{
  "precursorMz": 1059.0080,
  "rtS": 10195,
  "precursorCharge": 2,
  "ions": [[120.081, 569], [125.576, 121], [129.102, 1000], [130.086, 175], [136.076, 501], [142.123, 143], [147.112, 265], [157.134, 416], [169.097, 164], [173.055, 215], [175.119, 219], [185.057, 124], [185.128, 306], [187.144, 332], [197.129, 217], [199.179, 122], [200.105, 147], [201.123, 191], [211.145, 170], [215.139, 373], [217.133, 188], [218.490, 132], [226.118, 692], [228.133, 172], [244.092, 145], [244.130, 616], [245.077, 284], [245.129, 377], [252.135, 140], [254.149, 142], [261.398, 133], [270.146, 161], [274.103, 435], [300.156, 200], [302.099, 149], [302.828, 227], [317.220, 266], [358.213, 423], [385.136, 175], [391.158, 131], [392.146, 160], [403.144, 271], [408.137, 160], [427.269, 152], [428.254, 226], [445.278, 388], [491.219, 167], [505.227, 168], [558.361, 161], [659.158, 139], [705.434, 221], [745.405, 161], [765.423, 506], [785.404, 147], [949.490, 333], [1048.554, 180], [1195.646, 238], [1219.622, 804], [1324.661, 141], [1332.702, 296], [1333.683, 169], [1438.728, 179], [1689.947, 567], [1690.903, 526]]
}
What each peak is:
147.112 y1 +K
317.220 y3 +AV
445.278 y4 +Q
558.361 y5 +I
705.434 y6 +F
949.490 y8 +DE
1048.554 y9 +V
1195.646 y10 +F
1324.661 y11 +E
1438.728 y12 +N
215.139 b2 +IT
129.102 y1-H2O
130.086 y1-NH3
427.269 y4-H2O
428.254 y4-NH3
197.129 b2-H2O
254.149 b3-H2O
187.144 a2
274.103 internal-TGD
302.099 internal-GDE
392.146 internal-DEF
403.144 internal-TGDE
408.137 internal-DEY
505.227 internal-DEFI
120.081 imm F
136.076 imm Y
Candidates, best first: {"ITGDEYNEFVDEFIQAVK": "99%"}
Modified residues: none | Mass error: +0.7 ppm | Backbone bonds with an ion: 11 of 17 | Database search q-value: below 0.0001 | Protein match: NAD-dependent malic enzyme (maeA, B4ESY2)

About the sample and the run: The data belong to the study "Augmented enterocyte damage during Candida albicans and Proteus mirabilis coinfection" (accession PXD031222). The study's record names Candida albicans and Proteus mirabilis HI4320. Experimental condition: strain: HI4320; medium: KBM cell culture medium; treatment: none (unconditioned medium); time: 5 h. For digestion, trypsin was used. Instrument used: Q Exactive HF.